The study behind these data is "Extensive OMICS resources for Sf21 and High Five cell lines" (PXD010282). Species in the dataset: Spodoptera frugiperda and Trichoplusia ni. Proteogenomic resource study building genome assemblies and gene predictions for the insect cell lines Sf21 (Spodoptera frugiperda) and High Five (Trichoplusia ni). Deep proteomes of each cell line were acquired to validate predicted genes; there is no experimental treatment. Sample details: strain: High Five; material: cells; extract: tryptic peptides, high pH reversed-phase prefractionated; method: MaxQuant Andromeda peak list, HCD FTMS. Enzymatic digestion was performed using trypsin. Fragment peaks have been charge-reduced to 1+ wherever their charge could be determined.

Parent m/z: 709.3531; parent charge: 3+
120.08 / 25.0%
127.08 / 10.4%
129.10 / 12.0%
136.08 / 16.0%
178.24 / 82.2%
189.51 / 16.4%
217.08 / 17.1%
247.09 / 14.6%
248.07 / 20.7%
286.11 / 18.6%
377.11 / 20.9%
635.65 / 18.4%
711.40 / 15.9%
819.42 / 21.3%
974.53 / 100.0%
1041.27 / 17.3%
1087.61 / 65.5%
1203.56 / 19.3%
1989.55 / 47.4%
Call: SC(+57.02)EISEYGILSEVENIRK
Reliability: 0.60
Close rivals: another sequence or form [0.40]
Interpreted peaks: y1-H2O 129.10, immonium Y 136.08, b2 248.07, b3 377.11, y8 974.53, y9 1087.61